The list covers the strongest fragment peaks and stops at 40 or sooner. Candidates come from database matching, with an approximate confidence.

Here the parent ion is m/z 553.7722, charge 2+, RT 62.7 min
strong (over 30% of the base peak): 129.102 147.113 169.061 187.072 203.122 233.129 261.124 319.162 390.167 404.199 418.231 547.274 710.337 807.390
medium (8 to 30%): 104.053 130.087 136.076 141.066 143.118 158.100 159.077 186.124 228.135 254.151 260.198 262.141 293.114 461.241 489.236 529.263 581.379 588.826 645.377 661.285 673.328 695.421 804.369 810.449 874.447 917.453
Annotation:
y1: 147.11
y2: 262.14
y3: 319.16
y4: 418.23
y5: 547.27
y6: 710.34
y7: 807.39
y7++: 404.20
b2: 187.07
y1-H2O: 129.10
y1-NH3: 130.09
y5-H2O: 529.26
b2-H2O: 169.06
a2: 159.08
internal PY-CO: 233.13
internal PY: 261.12
internal YE: 293.11
internal PYE: 390.17
internal PYEV: 489.24
internal PYEVGD: 661.29
Imm-Y: 136.08
Likeliest peptide: EGLPYEVGDK (99%)
Calculated mass: 1105.5292 Da; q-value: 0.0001; Protein match: Glutathione hydrolase proenzyme (ggt, D5REI2); Observed mass: 1105.530 Da; Order not fixed by the main ion series: E1-G2

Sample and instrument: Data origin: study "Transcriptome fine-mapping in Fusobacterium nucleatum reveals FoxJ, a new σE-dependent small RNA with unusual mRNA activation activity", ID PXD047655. Organism(s): Fusobacterium nucleatum subsp. nucleatum ATCC 23726. Recorded for this sample: strain: ATCC 23726; material: cells; genome: NZ_CP028109.1. Protein cleavage by trypsin. MS/MS on Orbitrap Fusion, fragmentation by HCD.